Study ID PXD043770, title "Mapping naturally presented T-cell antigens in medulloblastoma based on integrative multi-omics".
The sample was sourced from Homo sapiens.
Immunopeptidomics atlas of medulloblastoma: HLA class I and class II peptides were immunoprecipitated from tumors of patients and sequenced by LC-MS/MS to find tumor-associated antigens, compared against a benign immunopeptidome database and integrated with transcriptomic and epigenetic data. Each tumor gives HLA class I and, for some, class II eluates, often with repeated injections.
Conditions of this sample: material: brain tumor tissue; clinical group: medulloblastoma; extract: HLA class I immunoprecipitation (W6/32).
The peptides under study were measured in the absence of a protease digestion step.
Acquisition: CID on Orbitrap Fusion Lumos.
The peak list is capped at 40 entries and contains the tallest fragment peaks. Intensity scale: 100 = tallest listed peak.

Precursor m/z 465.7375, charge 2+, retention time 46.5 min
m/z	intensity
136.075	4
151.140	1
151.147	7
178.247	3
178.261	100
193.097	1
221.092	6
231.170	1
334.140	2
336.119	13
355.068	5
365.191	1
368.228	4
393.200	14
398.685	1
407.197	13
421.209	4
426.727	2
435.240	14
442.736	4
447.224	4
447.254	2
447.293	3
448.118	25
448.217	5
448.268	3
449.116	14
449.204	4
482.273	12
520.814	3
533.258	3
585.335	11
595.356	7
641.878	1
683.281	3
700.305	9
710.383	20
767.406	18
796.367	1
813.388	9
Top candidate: YGDLNHLV
How sure: 99%
Also possible: none found
Formula: C42H63N11O13
Calculated mass: 929.4607 Da
Bond coverage: 7 of 7
Order not fixed by the main ion series: none
Annotation:
136.075	4	immonium Y
151.140	1	unassigned
151.147	7	unassigned
178.247	3	unassigned
178.261	100	unassigned
193.097	1	a2
221.092	6	b2
231.170	1	y2
334.140	2	unassigned
336.119	13	b3
355.068	5	unassigned
365.191	1	internal-LNH
368.228	4	y3
393.200	14	unassigned
398.685	1	b7-NH3++
407.197	13	b7++
421.209	4	a4
426.727	2	unassigned
435.240	14	unassigned
442.736	4	unassigned
447.224	4	unassigned
447.254	2	unassigned
447.293	3	unassigned
448.118	25	unassigned
448.217	5	unassigned
448.268	3	unassigned
449.116	14	unassigned
449.204	4	b4
482.273	12	y4
520.814	3	unassigned
533.258	3	unassigned
585.335	11	unassigned
595.356	7	y5
641.878	1	unassigned
683.281	3	b6-NH3
700.305	9	b6
710.383	20	y6
767.406	18	y7
796.367	1	b7-NH3
813.388	9	b7